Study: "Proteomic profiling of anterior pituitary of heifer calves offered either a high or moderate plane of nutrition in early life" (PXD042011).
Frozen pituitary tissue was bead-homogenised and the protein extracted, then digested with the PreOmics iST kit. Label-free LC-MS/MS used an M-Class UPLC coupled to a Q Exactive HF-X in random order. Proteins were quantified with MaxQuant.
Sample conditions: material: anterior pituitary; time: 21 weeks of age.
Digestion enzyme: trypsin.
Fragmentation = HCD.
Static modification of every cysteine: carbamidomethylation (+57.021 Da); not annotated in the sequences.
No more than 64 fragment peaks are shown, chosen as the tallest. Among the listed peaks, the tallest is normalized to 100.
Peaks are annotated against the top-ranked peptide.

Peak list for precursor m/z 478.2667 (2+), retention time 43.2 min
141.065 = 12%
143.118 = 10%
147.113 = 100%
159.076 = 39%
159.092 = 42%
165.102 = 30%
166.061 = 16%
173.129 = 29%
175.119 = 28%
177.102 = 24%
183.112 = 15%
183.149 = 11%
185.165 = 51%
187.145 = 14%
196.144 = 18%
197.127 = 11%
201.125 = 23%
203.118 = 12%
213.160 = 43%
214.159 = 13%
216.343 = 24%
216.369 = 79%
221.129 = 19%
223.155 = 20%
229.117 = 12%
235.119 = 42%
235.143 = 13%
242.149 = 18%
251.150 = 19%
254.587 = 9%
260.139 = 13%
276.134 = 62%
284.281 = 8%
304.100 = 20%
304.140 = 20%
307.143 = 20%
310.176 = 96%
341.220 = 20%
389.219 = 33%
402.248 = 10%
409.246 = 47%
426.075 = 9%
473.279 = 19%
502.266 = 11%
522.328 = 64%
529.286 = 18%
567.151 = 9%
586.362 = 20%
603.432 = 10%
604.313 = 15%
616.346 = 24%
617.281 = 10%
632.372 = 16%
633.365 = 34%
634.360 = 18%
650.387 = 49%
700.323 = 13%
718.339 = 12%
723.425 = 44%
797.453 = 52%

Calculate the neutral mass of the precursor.
954.519 Da, found by subtracting 1.00728 from the m/z and multiplying the difference by 2.

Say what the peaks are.
y1 +K (147.113), y2 +Y (310.176), y3 +V (409.246), y4 +I (522.328), y5 +Q (650.387), y6 +F (797.453), b2 +GT (159.076), y5-NH3 (633.365), b2-H2O (141.065), internal QIV (341.220), internal FQI (389.219)

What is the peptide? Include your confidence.
* GTFQIVYK (0.99)

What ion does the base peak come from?
m/z 147.113 is due to y1, that is, the last residue (K), charge 1+.

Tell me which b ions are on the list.
b2.

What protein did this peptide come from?
THUMP domain-containing protein 1 (THUMPD1, Q24K03), residues 194 to 201.

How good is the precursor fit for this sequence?
The calculated m/z is 478.2660, so the error is +1.4 ppm.